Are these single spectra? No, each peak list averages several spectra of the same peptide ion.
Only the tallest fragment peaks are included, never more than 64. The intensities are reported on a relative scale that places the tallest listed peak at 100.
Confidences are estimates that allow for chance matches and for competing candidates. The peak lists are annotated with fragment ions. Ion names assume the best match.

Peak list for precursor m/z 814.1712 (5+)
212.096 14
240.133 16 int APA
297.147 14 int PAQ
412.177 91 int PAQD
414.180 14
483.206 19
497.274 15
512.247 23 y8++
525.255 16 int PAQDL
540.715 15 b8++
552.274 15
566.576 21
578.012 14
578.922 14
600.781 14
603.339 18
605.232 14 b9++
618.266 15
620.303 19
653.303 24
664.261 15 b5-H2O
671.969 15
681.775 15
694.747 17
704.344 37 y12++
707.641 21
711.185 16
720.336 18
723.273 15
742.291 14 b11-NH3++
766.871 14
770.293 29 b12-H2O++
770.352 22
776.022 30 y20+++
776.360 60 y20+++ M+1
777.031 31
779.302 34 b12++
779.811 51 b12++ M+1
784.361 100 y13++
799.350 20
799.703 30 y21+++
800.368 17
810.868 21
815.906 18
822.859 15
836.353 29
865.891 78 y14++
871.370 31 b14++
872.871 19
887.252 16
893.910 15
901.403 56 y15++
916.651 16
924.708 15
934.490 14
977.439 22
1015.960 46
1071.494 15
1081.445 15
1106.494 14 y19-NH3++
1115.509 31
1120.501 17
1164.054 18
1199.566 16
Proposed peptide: IC(cam)FTC(cam)HNFEYQGIAPAQDLAYC(cam)GLDVDHLDRPDR [90%]
Explained intensity: 49%

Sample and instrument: This one is from Zea mays. MS/MS fragmentation: CID.